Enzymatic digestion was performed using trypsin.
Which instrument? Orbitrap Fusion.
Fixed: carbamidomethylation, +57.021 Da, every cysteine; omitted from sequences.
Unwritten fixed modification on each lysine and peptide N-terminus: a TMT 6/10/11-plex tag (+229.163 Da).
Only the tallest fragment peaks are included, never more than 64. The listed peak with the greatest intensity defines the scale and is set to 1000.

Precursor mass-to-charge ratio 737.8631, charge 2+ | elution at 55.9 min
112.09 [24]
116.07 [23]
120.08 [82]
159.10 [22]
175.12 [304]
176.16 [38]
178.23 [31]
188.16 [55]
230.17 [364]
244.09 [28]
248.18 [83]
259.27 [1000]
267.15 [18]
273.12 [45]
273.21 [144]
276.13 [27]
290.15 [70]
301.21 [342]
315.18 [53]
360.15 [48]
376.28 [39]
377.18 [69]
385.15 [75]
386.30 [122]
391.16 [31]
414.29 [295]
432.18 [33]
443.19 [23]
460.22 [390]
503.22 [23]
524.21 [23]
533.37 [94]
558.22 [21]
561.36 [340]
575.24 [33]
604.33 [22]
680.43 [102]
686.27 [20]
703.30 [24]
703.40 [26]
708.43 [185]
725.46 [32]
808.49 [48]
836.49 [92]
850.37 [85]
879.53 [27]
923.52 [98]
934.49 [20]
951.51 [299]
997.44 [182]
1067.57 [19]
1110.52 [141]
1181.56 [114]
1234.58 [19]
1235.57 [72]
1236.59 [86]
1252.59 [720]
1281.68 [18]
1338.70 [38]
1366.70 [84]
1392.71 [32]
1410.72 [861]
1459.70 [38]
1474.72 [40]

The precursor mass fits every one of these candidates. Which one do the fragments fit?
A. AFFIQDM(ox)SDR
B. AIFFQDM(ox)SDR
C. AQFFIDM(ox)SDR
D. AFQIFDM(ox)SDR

B, i.e. AIFFQDM(ox)SDR. b and y ions that find a matching peak: 8 for A, 10 for B, 7 for C and 7 for D.

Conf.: secure, 99%
Labelled peaks:
m/z 460.22: y4-CH4SO
m/z 230.17: cleaved tag
m/z 301.21: b1
m/z 561.36: b3
m/z 175.12: y1
m/z 951.51: b6
m/z 414.29: b2
m/z 708.43: b4
m/z 997.44: y8-CH4SO
m/z 273.21: a1
m/z 1110.52: y9-CH4SO
m/z 386.30: a2
m/z 680.43: a4
m/z 923.52: a6
m/z 533.37: a3
m/z 836.49: b5
m/z 850.37: y7-CH4SO
m/z 120.08: immonium F
m/z 290.15: y2
m/z 377.18: y3
m/z 808.49: a5
m/z 360.15: y3-NH3
m/z 273.12: y2-NH3
m/z 1474.72: precursor
m/z 575.24: y5-CH4SO
m/z 391.16: int FQD
m/z 703.30: y6-CH4SO
m/z 112.09: immonium R-NH3
m/z 524.21: y4
m/z 934.49: b6-NH3